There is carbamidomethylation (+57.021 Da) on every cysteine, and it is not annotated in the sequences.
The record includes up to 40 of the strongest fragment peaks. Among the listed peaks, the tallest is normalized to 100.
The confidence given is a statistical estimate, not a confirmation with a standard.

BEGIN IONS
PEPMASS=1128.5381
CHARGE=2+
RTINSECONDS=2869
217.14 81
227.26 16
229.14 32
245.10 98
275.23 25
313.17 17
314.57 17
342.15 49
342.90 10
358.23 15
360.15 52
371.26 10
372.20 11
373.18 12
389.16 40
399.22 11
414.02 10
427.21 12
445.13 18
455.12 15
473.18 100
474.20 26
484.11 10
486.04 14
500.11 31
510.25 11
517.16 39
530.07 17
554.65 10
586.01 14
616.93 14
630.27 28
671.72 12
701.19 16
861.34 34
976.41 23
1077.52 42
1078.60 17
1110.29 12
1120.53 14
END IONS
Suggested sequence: IMIDIGSSTGGFTDCALQNGAK
Match confidence: 0.99
Mods: only the fixed ones; Chemical formula: C94H154N26O34S2; Intensity explained: 59%; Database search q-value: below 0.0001; From protein: Putative rRNA methyltransferase YqxC (yqxC, P19672); Residues: 85-106; Neutral mass: 2255.062 Da
Assigned peaks: 275.23 (y3), 389.16 (y4), 517.16 (y5), 630.27 (y6), 861.34 (y8), 976.41 (y9), 1077.52 (y10), 245.10 (b2), 358.23 (b3), 473.18 (b4), 372.20 (y4-NH3), 455.12 (b4-H2O), 217.14 (a2), 445.13 (a4), 474.20 (b4 isotope), 1078.60 (y10 isotope)

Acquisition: Sample source (organism): Bacillus subtilis subsp. subtilis NCIB 3610 = ATCC 6051 = DSM 10. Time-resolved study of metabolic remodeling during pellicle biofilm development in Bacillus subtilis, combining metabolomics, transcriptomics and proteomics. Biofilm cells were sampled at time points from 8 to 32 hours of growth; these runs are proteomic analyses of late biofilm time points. The sample: strain: NCIB 3610; material: pellicle biofilm cells; time: 32 h. Protease used: trypsin. Fragmentation by HCD. Fragment masses are of low resolution, good to about 0.5 m/z.